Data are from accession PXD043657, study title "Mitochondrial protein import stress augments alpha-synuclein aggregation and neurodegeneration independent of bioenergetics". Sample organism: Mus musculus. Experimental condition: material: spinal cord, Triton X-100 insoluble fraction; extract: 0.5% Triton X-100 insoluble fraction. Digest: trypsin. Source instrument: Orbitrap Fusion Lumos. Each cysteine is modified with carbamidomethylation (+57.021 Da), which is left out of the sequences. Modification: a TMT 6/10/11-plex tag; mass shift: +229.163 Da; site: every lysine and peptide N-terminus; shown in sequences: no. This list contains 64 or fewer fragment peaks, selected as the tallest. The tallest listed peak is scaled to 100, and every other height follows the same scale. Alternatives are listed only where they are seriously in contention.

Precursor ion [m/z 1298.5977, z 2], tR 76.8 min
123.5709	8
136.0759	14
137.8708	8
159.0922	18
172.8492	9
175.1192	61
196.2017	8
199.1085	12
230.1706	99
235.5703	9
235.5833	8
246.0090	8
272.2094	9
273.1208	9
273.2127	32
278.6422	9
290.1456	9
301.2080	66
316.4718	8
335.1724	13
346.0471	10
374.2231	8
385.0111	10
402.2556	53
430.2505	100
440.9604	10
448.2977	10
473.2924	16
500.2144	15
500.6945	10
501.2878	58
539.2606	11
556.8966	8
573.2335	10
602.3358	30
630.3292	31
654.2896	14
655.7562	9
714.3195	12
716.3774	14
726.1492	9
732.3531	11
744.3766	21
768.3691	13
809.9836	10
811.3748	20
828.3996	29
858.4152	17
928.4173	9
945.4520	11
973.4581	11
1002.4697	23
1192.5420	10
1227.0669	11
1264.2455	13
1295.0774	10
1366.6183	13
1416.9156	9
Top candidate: AEAENNSGVESSGYGSPGPTWDR (99%)
Modifications: only the fixed ones | Calculated monoisotopic mass: 2595.1676 Da | Precursor error: +5.1 ppm | Intensity explained: 75% | Cleavages seen: 13 of 22 | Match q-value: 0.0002 | Measured neutral mass: 2595.181 Da | Stretches of unproven order: V9-E10, G13-S16, P17-W21
Labelled peaks: 430.2505 (b2) | 230.1706 (tag ion) | 301.2080 (b1) | 175.1192 (y1) | 501.2878 (b3) | 402.2556 (a2) | 273.2127 (a1) | 630.3292 (b4) | 602.3358 (a4) | 828.3996 (y7) | 1002.4697 (b8) | 744.3766 (b5) | 811.3748 (y7-NH3) | 159.0922 (imm W) | 858.4152 (b6) | 473.2924 (a3) | 500.2144 (PTWD internal) | 136.0759 (imm Y) | 716.3774 (a5) | 654.2896 (PGPTWD internal) | 1366.6183 (y13) | 199.1085 (PT internal) | 714.3195 (y6-NH3) | 539.2606 (PGPTW internal) | 945.4520 (b7) | 1192.5420 (y11) | 290.1456 (y2) | 273.1208 (y2-NH3) | 928.4173 (b7-NH3)